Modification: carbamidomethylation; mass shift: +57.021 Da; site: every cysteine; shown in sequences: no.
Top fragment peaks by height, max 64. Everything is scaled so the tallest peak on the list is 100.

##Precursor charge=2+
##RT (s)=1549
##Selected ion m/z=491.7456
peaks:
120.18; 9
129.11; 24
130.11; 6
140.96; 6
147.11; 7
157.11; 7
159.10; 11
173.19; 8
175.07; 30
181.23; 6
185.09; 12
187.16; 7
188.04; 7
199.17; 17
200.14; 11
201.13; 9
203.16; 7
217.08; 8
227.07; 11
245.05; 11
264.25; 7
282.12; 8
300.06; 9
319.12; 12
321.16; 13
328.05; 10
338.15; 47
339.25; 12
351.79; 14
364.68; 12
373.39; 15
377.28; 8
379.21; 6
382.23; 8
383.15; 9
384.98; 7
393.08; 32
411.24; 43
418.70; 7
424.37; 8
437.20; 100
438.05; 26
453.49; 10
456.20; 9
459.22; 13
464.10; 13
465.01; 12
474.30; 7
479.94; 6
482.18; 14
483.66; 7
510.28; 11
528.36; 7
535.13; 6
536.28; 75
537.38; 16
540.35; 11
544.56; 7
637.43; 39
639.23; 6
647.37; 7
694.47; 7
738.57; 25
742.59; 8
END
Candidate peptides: {"EDTTVVYR": 0.99}
Calculated mass: 981.4767 Da
Mass error: -0.1 ppm
Cleavages seen: 6 of 7
Stretches of unproven order: E1-D2
Annotation:
- y3, 437.20
- y4, 536.28
- y2, 338.15
- y5, 637.43
- y1, 175.07
- y3 isotope, 438.05
- y4 isotope, 537.38
- y2-NH3, 321.16
- y5^2, 319.12
- b2-H2O, 227.07
- b2, 245.05
- b3-H2O, 328.05
- a2, 217.08
- y1-H2O, 157.11

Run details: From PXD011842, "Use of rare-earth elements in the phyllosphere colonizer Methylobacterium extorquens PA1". The sample originates from Methylorubrum extorquens PA1. The sample: strain: PA1; material: bacterial cells. The digesting enzyme was trypsin. Which instrument and fragmentation? Orbitrap Fusion and HCD. Fragments were measured at unit resolution, so match them within 0.5 m/z.